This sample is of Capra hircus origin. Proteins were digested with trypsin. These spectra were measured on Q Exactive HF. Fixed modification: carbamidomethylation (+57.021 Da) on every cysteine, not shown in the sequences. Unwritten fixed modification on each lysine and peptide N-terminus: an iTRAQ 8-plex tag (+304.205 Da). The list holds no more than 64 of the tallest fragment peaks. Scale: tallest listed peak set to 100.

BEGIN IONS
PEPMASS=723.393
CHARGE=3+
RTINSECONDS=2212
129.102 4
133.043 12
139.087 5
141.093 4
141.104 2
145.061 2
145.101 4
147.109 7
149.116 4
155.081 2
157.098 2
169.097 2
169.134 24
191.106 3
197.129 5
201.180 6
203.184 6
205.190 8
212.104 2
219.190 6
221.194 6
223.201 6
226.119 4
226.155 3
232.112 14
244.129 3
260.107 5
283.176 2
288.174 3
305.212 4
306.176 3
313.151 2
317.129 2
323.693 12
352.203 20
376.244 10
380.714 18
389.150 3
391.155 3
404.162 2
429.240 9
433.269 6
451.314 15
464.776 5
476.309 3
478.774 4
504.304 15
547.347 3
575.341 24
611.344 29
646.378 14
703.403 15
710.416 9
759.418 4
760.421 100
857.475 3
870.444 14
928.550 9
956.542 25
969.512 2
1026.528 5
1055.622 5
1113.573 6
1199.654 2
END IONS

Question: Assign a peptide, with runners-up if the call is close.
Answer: AGAAAGGPVVSGVCVCK (confidence 99%)

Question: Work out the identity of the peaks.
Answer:
ion	m/z
int(GV-CO)	129.102
imm C(cam)	133.043
int(SG)	145.061
int(GP)	155.081
int(GV)	157.098
int(PV-CO)	169.134
int(PV)	197.129
int(GGP)	212.104
int(VSG-H2O)	226.119
int(VC-CO)	232.112
int(VSG)	244.129
int(VC)	260.107
whole tag	305.212
y2++	306.176
b1	376.244
b2	433.269
y1	451.314
a3	476.309
b3	504.304
a4	547.347
b4	575.341
y2	611.344
b5	646.378
b6	703.403
y3	710.416
b7	760.421
b8	857.475
y4	870.444
a9	928.550
b9	956.542
y5	969.512
y6	1026.528
b10	1055.622
y7	1113.573
b12	1199.654